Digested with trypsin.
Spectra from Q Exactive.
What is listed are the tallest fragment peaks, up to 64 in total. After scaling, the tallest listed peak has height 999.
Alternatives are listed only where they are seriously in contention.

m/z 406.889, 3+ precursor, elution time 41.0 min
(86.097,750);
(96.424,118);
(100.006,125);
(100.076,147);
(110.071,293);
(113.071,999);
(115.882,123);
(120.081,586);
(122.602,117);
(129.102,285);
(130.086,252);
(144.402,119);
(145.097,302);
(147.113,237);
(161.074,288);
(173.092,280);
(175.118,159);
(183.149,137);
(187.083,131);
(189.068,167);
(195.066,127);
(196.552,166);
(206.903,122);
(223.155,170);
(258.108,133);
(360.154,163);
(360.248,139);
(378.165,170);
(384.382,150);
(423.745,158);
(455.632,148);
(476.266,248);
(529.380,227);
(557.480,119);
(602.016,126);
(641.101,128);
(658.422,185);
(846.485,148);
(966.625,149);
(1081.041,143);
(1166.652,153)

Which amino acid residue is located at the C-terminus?
Lysine [K].

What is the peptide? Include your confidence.
  ATAEGMELLRK, confident, 99%

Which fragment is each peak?
m/z 147.113: y1
m/z 529.380: y4
m/z 658.422: y5
m/z 846.485: y7
m/z 423.745: y7^2
m/z 173.092: b2
m/z 129.102: y1-18
m/z 130.086: y1-17
m/z 145.097: a2
m/z 258.108: int. AEG
m/z 86.097: Imm-L/I

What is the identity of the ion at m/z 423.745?
m/z 423.745 is y7^2: the last 7 residues (GMELLRK), charge 2+.

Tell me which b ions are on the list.
b2.

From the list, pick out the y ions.
y1, y4, y5 and y7.

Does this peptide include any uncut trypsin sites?
After R10; 1 in total.